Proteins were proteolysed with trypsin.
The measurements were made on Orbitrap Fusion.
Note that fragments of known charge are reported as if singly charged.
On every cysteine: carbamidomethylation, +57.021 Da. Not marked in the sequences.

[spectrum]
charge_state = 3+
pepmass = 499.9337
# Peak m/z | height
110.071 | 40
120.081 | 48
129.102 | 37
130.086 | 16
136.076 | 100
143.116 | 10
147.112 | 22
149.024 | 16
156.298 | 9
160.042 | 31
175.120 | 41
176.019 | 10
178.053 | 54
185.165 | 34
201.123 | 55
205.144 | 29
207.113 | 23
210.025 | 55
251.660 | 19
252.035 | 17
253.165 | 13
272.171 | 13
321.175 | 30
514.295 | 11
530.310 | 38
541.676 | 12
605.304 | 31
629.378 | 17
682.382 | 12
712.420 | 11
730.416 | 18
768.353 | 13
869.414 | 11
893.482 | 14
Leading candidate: IRPYVTYFHSSK [99%]
Mods: none; Elemental formula: C71H104N18O18; Calculated mass: 1496.7776 Da; Mass error: +1.1 ppm; Explained intensity: 61%; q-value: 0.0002; Observed mass: 1496.779 Da
Ions assigned: 136.076 = imm Y; 201.123 = VT internal; 120.081 = imm F; 175.120 = b3-H2O(2+); 110.071 = imm H; 530.310 = b4; 129.102 = y1-H2O; 605.304 = y5; 321.175 = y3; 147.112 = y1; 730.416 = b6; 629.378 = b5; 130.086 = y1-NH3; 893.482 = b7; 253.165 = b2-NH3; 768.353 = y6; 869.414 = y7; 712.420 = b6-H2O